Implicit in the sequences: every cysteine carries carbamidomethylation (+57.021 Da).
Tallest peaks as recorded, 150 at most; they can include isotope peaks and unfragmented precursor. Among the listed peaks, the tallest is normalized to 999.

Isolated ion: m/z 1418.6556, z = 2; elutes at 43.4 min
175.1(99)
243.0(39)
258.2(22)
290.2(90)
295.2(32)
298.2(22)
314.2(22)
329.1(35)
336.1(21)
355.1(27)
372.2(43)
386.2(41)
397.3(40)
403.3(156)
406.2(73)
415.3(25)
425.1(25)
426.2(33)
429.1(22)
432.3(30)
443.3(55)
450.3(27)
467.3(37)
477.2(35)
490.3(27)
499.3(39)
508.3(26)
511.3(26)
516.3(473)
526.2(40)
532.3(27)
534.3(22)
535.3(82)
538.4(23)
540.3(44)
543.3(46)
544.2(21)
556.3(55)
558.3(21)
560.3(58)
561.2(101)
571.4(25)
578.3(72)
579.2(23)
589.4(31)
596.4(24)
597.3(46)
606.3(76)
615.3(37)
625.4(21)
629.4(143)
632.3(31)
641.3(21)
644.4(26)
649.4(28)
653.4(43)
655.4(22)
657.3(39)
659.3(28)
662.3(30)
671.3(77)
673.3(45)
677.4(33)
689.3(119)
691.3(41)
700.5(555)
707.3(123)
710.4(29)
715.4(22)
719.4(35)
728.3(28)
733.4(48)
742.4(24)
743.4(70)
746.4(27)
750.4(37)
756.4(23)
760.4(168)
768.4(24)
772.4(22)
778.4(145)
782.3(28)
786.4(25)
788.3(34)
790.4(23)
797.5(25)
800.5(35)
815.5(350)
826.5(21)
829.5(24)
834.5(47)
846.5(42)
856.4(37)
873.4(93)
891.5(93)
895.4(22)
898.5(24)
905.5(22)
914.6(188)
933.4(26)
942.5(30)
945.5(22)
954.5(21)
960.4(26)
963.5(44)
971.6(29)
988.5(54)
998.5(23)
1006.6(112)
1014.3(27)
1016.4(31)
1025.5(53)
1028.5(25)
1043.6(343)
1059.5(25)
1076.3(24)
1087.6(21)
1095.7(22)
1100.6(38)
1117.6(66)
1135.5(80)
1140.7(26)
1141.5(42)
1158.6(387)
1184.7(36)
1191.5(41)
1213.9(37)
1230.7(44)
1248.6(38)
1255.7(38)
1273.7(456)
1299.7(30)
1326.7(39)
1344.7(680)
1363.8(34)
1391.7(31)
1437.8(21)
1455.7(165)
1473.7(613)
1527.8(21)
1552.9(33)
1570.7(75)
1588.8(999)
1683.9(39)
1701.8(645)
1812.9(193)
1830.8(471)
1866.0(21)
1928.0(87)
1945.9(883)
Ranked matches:
* TAYGGQEALDELDEADDEVDAILLDR - 0.99
Modifications: none; Chemical formula: C119H186N30O50
Fragment matches: {"175.1": "y1", "290.2": "y2", "336.1": "b3", "403.3": "y3", "432.3": "b5-H2O", "450.3": "b5", "499.3": "y4-NH3", "516.3": "y4", "560.3": "b6-H2O", "561.2": "b6-NH3", "578.3": "b6", "579.2": "b6 isotope", "629.4": "y5", "689.3": "b7-H2O", "700.5": "y6", "707.3": "b7", "750.4": "a8", "760.4": "b8-H2O", "778.4": "b8", "797.5": "y7-H2O", "815.5": "y7", "873.4": "b9-H2O", "891.5": "b9", "914.6": "y8", "988.5": "b10-H2O", "1006.6": "b10", "1043.6": "y9", "1117.6": "b11-H2O", "1135.5": "b11", "1140.7": "y10-H2O", "1158.6": "y10", "1230.7": "b12-H2O", "1248.6": "b12", "1255.7": "y11-H2O", "1273.7": "y11", "1326.7": "y12-H2O", "1344.7": "y12", "1455.7": "y13-H2O", "1473.7": "y13", "1570.7": "y14-H2O", "1588.8": "y14", "1683.9": "y15-H2O", "1701.8": "y15", "1812.9": "y16-H2O", "1830.8": "y16", "1928.0": "y17-H2O", "1945.9": "y17"}

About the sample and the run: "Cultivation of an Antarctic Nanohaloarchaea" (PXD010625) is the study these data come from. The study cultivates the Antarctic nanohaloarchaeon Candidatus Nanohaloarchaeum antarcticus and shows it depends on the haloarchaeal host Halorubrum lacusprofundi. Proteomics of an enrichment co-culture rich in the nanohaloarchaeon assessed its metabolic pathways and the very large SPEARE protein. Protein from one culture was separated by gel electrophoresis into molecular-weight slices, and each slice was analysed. Sample details: run type: fraction series; organism: Candidatus Nanohaloarchaeum antarcticus with Halorubrum lacusprofundi (enrichment co-culture); material: cells (whole cell protein extract); extract: SDS-PAGE gel slice, in-gel trypsin digest; fraction: gel slice below 52 kDa. Protein digestion was performed with trypsin. The peptides were measured on Orbitrap Fusion Lumos. Low-resolution MS/MS; allow 0.5 m/z on fragment masses.